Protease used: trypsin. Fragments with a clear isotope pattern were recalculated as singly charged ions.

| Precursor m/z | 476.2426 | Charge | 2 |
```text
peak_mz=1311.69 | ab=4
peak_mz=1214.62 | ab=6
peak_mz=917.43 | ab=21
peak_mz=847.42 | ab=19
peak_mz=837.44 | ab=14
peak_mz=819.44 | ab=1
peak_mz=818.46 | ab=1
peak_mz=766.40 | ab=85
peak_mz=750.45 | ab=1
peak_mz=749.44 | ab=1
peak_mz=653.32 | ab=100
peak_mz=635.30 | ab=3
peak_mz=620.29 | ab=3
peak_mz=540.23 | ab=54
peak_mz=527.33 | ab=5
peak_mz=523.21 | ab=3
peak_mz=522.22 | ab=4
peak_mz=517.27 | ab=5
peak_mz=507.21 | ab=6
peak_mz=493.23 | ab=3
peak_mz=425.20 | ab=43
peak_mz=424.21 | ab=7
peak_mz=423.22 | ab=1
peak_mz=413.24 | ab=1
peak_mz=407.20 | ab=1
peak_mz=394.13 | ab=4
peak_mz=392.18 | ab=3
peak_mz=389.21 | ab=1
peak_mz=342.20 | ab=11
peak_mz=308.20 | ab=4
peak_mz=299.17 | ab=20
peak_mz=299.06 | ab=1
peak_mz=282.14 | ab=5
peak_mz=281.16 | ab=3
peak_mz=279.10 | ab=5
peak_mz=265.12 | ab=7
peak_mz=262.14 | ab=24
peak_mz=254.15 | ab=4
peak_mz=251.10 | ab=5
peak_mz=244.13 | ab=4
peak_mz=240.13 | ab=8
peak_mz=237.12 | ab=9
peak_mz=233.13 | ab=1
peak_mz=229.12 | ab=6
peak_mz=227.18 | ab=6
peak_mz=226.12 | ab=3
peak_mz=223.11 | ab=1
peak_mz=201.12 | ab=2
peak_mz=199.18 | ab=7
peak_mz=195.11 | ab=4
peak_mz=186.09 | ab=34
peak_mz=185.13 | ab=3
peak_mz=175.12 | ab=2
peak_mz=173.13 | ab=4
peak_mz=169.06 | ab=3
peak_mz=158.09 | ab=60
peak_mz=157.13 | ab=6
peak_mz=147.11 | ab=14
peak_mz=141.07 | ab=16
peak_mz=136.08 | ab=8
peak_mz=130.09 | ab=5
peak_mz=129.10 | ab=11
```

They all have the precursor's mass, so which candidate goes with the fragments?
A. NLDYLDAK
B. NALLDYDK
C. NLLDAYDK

B

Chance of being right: 99%
Fragment annotation: 129.10 y1-H2O | 130.09 y1-NH3 | 136.08 imm. Y | 147.11 y1 | 157.13 internal-AL-CO | 158.09 a2 | 169.06 b2-NH3 | 185.13 internal-AL | 186.09 b2 | 199.18 internal-LL-CO | 201.12 internal-LD-CO | 227.18 internal-LL | 229.12 internal-LD | 244.13 y2-H2O | 251.10 internal-DY-CO | 262.14 y2 | 279.10 internal-DY | 281.16 b3-H2O | 282.14 b3-NH3 | 299.17 b3 | 342.20 internal-LLD | 392.18 internal-LDY | 394.13 internal-DYD | 407.20 y3-H2O | 413.24 internal-ALLD | 425.20 y3 | 507.21 internal-LDYD | 522.22 y4-H2O | 523.21 y4-NH3 | 540.23 y4 | 635.30 y5-H2O | 653.32 y5 | 766.40 y6 | 837.44 y7